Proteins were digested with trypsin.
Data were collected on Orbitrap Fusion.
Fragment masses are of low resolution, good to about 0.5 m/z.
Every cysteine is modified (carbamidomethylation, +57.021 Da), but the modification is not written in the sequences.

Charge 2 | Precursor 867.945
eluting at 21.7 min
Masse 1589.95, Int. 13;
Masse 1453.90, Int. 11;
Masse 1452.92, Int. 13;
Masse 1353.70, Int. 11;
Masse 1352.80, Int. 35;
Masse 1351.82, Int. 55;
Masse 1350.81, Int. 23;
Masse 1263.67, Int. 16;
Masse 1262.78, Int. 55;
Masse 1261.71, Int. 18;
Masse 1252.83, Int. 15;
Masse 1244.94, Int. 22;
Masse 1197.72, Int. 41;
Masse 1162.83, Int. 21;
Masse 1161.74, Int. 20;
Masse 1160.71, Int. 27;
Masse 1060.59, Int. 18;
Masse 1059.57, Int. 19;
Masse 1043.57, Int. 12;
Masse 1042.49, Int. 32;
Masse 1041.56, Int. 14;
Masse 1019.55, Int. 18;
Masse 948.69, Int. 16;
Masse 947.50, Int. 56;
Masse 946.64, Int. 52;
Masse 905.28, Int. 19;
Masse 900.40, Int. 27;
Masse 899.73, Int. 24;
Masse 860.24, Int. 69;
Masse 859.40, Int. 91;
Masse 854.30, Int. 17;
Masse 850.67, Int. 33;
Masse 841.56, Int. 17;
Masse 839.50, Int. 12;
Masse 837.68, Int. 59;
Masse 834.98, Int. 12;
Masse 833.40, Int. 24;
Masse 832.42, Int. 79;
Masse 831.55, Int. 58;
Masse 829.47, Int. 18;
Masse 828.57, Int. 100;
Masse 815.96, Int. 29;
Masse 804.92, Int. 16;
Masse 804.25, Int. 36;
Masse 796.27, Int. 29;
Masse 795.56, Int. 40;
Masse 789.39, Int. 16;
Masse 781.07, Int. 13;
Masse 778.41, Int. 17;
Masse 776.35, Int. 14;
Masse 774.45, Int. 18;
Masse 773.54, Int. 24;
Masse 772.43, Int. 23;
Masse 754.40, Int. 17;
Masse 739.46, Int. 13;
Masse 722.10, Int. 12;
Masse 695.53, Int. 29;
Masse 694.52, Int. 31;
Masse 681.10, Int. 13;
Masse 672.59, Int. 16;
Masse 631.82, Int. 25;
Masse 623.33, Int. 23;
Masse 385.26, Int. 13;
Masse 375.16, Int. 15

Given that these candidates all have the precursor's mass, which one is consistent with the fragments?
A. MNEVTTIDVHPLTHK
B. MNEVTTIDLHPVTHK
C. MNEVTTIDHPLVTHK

C

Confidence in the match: 99%
Fragment ions:
ion	m/z
b(3)	375.16
y(3)	385.26
y(12) 2+	681.10
y(6)	694.52
b(7)-NH3	772.43
b(7)	789.39
y(7)	831.55
prec-H2O 2+	859.40
y(8)	946.64
b(9)	1041.56
y(9)	1059.57
y(10)	1160.71
y(10) isotope	1161.74
y(11)	1261.71
b(12)	1350.81